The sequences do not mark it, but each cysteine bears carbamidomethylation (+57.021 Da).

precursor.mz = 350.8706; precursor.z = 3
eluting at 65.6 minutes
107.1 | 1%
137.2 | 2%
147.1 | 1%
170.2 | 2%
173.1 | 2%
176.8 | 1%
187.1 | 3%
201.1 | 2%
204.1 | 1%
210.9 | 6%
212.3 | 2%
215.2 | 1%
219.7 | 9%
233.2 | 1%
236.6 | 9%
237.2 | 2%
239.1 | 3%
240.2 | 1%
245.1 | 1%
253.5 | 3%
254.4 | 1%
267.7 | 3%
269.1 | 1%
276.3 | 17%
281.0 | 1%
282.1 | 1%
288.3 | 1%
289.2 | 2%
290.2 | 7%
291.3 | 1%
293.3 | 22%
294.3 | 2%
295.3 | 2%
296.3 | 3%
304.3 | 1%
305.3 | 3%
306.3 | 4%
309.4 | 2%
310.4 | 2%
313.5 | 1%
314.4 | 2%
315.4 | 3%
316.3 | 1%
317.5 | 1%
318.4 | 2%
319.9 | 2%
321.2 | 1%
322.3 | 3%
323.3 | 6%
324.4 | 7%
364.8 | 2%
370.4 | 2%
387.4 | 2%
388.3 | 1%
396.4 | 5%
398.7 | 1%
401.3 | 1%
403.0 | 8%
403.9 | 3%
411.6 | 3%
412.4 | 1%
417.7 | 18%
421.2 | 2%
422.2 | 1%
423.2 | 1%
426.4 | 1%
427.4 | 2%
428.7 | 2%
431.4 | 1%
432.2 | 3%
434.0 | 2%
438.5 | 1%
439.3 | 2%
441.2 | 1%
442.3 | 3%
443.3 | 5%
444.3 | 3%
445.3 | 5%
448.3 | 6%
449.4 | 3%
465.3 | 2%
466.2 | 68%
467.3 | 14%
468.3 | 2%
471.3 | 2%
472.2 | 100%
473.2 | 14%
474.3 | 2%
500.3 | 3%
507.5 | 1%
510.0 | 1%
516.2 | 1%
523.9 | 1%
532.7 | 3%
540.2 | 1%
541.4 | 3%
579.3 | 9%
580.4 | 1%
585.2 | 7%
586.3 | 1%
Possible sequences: {"DK[Label:13C(6)15N(2)]TIIMWK[Label:13C(6)15N(2)]": 0.70}
Peak identities:
* 236.6 = y3++
* 293.3 = y4++
* 466.2 = b4
* 467.3 = b4 M+1
* 472.2 = y3
* 473.2 = y3 M+1
* 579.3 = b5
* 580.4 = b5 M+1
* 585.2 = y4
* 586.3 = y4 M+1

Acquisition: The material is from Homo sapiens. Experimental condition: strain: RPE-1; material: cell lysate; extract: GFP nanotrap immunoprecipitation; silac channels: GFP (light), GFP-SNX3 (medium), GFP-SNX12 (heavy). Digestion protease: trypsin. The peptide ions were fragmented by CID; the mass spectrometer was LTQ Orbitrap Velos. Fragment masses are of low resolution, good to about 0.5 m/z.